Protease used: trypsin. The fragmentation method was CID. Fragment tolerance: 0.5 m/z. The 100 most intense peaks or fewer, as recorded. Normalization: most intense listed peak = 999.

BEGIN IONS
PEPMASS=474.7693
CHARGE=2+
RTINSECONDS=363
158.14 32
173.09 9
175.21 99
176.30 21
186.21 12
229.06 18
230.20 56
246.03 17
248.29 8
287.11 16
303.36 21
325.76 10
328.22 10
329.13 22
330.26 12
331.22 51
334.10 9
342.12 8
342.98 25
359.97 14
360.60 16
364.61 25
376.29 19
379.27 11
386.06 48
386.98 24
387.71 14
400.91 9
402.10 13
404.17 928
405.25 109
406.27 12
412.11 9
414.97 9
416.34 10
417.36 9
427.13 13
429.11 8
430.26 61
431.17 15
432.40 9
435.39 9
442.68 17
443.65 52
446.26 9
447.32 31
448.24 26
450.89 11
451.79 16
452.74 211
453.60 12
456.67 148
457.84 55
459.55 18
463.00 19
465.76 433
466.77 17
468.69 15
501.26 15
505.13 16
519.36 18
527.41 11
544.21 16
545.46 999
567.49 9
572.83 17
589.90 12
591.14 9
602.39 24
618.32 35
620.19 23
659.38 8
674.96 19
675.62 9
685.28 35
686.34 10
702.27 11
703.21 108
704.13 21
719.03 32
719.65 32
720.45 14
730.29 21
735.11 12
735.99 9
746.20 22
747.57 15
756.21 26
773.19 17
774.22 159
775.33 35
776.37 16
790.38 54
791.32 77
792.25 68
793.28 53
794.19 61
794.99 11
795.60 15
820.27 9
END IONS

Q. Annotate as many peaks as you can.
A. y1 (175.21) | y4 (404.17) | y6 (618.32) | b1 (331.22) | b2 (430.26) | b3 (545.46) | b4 (602.39) | b5 (703.21) | b6 (774.22) | y1-17 (158.14) | y3-18 (329.13) | b5-18 (685.28) | a1 (303.36) | prec-18^2+ (465.76) | y4 isotope (405.25) | b2 isotope (431.17) | b5-18 isotope (686.34) | b5 isotope (704.13) | b6 isotope (775.33)

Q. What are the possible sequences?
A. [TMT6plex]-TVDGTAR
Confidence: 98%

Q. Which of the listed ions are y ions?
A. y1, y4 and y6.